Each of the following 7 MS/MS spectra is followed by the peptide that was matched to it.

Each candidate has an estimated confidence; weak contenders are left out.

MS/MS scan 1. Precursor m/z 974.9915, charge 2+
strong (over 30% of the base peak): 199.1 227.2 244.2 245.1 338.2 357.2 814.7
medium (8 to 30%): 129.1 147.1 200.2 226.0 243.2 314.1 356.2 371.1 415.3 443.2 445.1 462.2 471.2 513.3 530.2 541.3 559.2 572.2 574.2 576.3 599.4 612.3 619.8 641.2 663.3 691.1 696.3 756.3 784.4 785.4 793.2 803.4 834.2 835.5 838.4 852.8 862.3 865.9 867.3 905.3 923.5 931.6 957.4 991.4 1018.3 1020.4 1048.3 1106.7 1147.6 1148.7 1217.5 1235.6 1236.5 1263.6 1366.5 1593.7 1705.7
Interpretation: LIEDSEDTDFGKEILPK, probability 99%
PTMs: none
Neutral mass: 1947.968 Da
Fragment annotation:
m/z 129.1: y1-H2O
m/z 147.1: y1
m/z 199.1: a2
m/z 226.0: y2-H2O
m/z 227.2: b2
m/z 244.2: y2
m/z 338.2: b3-H2O
m/z 356.2: b3
m/z 357.2: y3
m/z 443.2: a4
m/z 471.2: b4
m/z 530.2: a5
m/z 574.2: y10²⁺
m/z 599.4: y5
m/z 696.3: y12²⁺
m/z 784.4: y7
m/z 931.6: y8
m/z 1018.3: b9
m/z 1147.6: y10
m/z 1148.7: y10 isotope
m/z 1593.7: y14
m/z 1705.7: b15 or y15-NH3

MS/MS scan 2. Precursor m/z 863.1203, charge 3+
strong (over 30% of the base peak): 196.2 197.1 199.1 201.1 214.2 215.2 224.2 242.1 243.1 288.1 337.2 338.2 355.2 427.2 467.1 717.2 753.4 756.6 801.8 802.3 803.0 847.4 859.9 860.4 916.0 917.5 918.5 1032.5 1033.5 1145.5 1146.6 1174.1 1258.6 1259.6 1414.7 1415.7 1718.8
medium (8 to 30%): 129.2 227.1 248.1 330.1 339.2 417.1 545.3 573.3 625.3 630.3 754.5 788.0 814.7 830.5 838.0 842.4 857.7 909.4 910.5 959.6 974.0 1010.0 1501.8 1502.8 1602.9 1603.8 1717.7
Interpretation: QILESAEVDTSGVLLDSERPTVTK, probability 99%
PTMs: none
Neutral mass: 2586.339 Da
Fragment annotation:
m/z 129.2: y1-H2O
m/z 214.2: a2
m/z 242.1: b2
m/z 248.1: y2
m/z 330.1: y3-NH3
m/z 337.2: b3-H2O
m/z 338.2: b3-NH3
m/z 355.2: b3
m/z 545.3: y5
m/z 573.3: y10²⁺ or y16³⁺
m/z 625.3: b6-NH3
m/z 630.3: y11²⁺
m/z 753.4: b7-H2O
m/z 802.3: y15²⁺
m/z 830.5: y7
m/z 842.4: a8
m/z 859.9: y16²⁺
m/z 909.4: y17²⁺
m/z 917.5: y8
m/z 918.5: y8 isotope
m/z 1032.5: y9
m/z 1145.5: y10
m/z 1174.1: y22²⁺
m/z 1258.6: y11
m/z 1259.6: y11 isotope
m/z 1414.7: y13
m/z 1415.7: y13 isotope
m/z 1501.8: y14
m/z 1502.8: y14 isotope
m/z 1602.9: y15
m/z 1603.8: y15 isotope

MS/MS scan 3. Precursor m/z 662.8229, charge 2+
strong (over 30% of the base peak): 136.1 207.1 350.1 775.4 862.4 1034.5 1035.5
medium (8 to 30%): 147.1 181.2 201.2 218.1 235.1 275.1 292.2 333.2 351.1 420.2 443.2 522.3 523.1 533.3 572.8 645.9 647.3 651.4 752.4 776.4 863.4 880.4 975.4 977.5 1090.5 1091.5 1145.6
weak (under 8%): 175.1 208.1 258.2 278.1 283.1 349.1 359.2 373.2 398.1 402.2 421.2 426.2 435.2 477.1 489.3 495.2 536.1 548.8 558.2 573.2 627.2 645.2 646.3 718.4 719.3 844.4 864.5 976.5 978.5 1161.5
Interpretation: YADLSGANLSDAK, probability 99%
PTMs: none
Neutral mass: 1323.631 Da
Fragment annotation:
m/z 147.1: y1
m/z 201.2: y2-NH3
m/z 207.1: a2
m/z 218.1: y2
m/z 235.1: b2
m/z 333.2: y3
m/z 350.1: b3
m/z 351.1: b3 isotope
m/z 402.2: y4-H2O
m/z 420.2: y4
m/z 421.2: y4 isotope
m/z 435.2: a4
m/z 522.3: a5
m/z 533.3: y5
m/z 647.3: y6
m/z 718.4: y7
m/z 775.4: y8
m/z 776.4: y8 isotope
m/z 844.4: y9-H2O
m/z 862.4: y9
m/z 863.4: y9 isotope
m/z 975.4: y10
m/z 976.5: y10 isotope
m/z 1090.5: y11
m/z 1091.5: y11 isotope

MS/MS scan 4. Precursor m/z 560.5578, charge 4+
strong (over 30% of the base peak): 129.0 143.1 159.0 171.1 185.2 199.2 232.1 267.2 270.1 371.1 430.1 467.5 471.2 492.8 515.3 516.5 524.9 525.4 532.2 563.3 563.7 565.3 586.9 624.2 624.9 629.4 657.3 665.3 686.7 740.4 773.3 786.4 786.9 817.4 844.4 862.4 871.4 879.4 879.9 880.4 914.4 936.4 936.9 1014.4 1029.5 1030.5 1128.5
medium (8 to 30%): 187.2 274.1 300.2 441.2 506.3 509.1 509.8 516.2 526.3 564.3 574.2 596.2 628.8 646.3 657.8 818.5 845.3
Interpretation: GLVVIADSLDKVDSSPKPWGR, probability 99%
PTMs: none
Neutral mass: 2238.202 Da
Fragment annotation:
m/z 143.1: a2
m/z 159.0: imm. W
m/z 171.1: b2
m/z 232.1: y2
m/z 270.1: b3
m/z 492.8: b10²⁺
m/z 515.3: y4
m/z 516.2: y4 isotope
m/z 524.9: y14³⁺
m/z 586.9: y16³⁺
m/z 628.8: y11²⁺
m/z 686.7: y12²⁺
m/z 740.4: y6
m/z 786.4: y14²⁺
m/z 844.4: y15²⁺
m/z 879.9: y16²⁺
m/z 914.4: y8
m/z 936.4: y17²⁺
m/z 1029.5: y9
m/z 1128.5: y10

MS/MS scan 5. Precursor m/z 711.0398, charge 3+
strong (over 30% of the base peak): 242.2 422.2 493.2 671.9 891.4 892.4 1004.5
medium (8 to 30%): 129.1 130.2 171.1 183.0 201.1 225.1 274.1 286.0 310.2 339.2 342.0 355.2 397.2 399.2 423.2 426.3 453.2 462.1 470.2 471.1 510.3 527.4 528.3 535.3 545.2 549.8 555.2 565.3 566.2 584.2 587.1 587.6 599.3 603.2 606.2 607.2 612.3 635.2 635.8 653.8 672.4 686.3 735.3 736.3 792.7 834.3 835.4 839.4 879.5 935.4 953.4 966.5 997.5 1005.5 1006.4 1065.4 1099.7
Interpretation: IQATLSNQTGILGVELAC[Carbamidomethyl]DK, probability 99%
PTMs: carbamidomethylation on C18
Neutral mass: 2130.098 Da
Fragment annotation:
m/z 225.1: b2-NH3
m/z 242.2: b2
m/z 422.2: y3
m/z 423.2: y3 isotope
m/z 493.2: y4
m/z 510.3: b5-NH3
m/z 527.4: b5
m/z 555.2: b11-H2O²⁺
m/z 606.2: y5
m/z 735.3: y6
m/z 834.3: y7
m/z 839.4: b8-NH3
m/z 891.4: y8
m/z 892.4: y8 isotope
m/z 935.4: b18²⁺
m/z 1004.5: y9
m/z 1005.5: y9 isotope

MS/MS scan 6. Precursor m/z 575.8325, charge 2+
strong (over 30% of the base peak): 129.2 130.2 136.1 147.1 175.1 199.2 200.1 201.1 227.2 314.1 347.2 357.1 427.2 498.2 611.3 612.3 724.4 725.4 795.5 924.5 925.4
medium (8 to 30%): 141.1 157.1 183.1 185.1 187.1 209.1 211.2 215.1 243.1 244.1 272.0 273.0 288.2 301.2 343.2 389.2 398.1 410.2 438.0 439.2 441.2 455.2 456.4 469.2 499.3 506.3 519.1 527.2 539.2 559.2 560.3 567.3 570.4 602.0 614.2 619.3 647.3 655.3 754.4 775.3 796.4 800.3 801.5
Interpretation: LLEAILAHDR, probability 99%
PTMs: none
Neutral mass: 1149.650 Da
Fragment annotation:
m/z 157.1: y1-H2O
m/z 175.1: y1
m/z 199.2: a2
m/z 209.1: b2-H2O
m/z 227.2: b2
m/z 410.2: y3-NH3 or b4-NH3
m/z 427.2: b4 or y3
m/z 498.2: y4
m/z 499.3: y4 isotope
m/z 611.3: y5
m/z 724.4: y6
m/z 725.4: y6 isotope
m/z 795.5: y7
m/z 796.4: y7 isotope
m/z 924.5: y8
m/z 925.4: y8 isotope

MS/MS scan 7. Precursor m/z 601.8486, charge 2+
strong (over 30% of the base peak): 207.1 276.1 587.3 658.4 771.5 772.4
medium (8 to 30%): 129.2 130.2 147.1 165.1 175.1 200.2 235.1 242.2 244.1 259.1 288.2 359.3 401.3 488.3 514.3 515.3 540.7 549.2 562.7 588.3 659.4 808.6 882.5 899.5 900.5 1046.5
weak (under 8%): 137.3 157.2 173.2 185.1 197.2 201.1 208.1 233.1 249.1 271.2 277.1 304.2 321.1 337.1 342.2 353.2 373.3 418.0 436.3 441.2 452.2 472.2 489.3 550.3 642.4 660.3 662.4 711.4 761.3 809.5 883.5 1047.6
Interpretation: GVFQIAVEAIR, probability 99%
PTMs: none
Neutral mass: 1201.683 Da
Fragment annotation:
m/z 129.2: a2
m/z 175.1: y1
m/z 271.2: y2-NH3
m/z 276.1: a3
m/z 288.2: y2
m/z 304.2: b3
m/z 342.2: y3-NH3
m/z 359.3: y3
m/z 488.3: y4
m/z 489.3: y4 isotope
m/z 587.3: y5
m/z 588.3: y5 isotope
m/z 658.4: y6
m/z 659.4: y6 isotope
m/z 771.5: y7
m/z 772.4: y7 isotope
m/z 882.5: y8-NH3
m/z 883.5: y8-NH3 isotope
m/z 899.5: y8
m/z 900.5: y8 isotope
m/z 1046.5: y9
m/z 1047.6: y9 isotope

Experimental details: Organism: Trichodesmium erythraeum IMS101. Recorded for this sample: strain: IMS101. The proteins were cleaved with trypsin. Recorded on Orbitrap Fusion. Fragment m/z values are accurate only to about 0.5.